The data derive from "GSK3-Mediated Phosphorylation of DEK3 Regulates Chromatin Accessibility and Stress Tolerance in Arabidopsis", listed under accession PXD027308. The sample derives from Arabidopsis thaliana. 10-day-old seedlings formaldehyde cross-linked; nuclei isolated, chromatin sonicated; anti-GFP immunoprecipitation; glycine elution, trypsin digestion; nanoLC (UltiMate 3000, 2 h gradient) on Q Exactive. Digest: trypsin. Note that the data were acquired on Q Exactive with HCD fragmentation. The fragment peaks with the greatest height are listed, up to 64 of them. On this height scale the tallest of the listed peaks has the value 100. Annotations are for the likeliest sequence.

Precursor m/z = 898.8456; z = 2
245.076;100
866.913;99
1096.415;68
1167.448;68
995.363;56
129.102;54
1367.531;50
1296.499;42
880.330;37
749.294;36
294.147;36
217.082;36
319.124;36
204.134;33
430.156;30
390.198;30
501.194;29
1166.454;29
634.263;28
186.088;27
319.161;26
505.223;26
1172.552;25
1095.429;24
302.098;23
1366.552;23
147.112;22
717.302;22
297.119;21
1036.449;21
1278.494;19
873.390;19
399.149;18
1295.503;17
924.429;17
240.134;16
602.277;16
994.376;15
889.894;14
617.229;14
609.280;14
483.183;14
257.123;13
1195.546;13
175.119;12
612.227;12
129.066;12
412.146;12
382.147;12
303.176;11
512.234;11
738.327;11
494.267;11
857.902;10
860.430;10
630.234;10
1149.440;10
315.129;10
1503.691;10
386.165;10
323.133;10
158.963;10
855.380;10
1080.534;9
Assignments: {"129.102": "y(1)-H2O", "147.112": "y(1)", "186.088": "int(GQ)", "204.134": "y(2)", "217.082": "a(2)", "245.076": "b(2)", "257.123": "int(GQA)", "297.119": "int(EGQ-H2O)", "302.098": "b(3)", "315.129": "int(EGQ)", "319.161": "y(3)", "386.165": "int(EGQA)", "390.198": "y(4)", "412.146": "b(4)-H2O", "430.156": "b(4)", "483.183": "b(5)-H2O", "501.194": "b(5)", "505.223": "y(5)", "612.227": "b(6)-H2O", "630.234": "b(6)", "634.263": "y(6)", "749.294": "y(7)", "880.330": "y(8)", "995.363": "y(9)", "1096.415": "y(10)", "1149.440": "y(11)-H2O", "1167.448": "y(11)", "1296.499": "y(12)", "1367.531": "y(13)"}
Best match: DEGQAEATN(+0.98)MDEDADGK [0.95]
Modified residues: deamidation on N9 | Formula: C68H105N19O36S | Theoretical neutral mass: 1795.6690 Da | Intensity explained: 59% | Cleavages seen: 15 of 16 | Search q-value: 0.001